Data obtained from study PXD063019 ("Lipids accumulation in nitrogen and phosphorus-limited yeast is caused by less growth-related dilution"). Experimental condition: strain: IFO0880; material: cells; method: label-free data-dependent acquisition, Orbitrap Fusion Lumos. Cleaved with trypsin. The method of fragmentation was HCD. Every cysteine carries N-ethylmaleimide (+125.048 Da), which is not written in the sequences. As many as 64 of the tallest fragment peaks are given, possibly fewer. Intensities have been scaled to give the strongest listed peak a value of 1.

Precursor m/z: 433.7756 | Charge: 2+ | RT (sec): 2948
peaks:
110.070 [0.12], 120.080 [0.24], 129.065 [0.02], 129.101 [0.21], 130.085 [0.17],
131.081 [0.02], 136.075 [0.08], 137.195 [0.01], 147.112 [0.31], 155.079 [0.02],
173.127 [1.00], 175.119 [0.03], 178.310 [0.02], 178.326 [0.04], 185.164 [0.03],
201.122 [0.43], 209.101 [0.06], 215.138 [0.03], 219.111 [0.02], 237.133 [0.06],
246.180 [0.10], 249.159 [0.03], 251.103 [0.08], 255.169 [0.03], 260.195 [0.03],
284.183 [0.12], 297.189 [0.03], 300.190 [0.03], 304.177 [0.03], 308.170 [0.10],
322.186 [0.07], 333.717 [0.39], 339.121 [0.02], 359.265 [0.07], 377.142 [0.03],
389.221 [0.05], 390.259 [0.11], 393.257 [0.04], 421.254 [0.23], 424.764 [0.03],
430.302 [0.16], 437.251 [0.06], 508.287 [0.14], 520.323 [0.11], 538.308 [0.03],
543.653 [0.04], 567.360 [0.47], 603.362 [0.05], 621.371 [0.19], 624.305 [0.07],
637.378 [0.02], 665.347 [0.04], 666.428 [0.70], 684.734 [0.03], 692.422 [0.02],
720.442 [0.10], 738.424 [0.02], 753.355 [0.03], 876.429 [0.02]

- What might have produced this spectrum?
  SLVHALVK, probability 99%

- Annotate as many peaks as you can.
  * 110.070 = imm. H
* 129.101 = y1-H2O
* 130.085 = y1-NH3
* 147.112 = y1
* 173.127 = a2
* 201.122 = b2
* 209.101 = int HA
* 237.133 = int VH
* 246.180 = y2
* 284.183 = y5²⁺
* 300.190 = b3
* 308.170 = int VHA
* 322.186 = int HAL
* 333.717 = y6²⁺
* 359.265 = y3
* 390.259 = y7²⁺
* 421.254 = int LVHA
* 430.302 = y4
* 437.251 = b4
* 508.287 = b5
* 567.360 = y5
* 603.362 = b6-H2O
* 621.371 = b6
* 666.428 = y6
* 720.442 = b7

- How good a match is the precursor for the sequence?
  That is an error of -2.2 ppm, since the calculated m/z is 433.7765.

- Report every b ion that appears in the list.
  b2, b3, b4, b5, b6 and b7.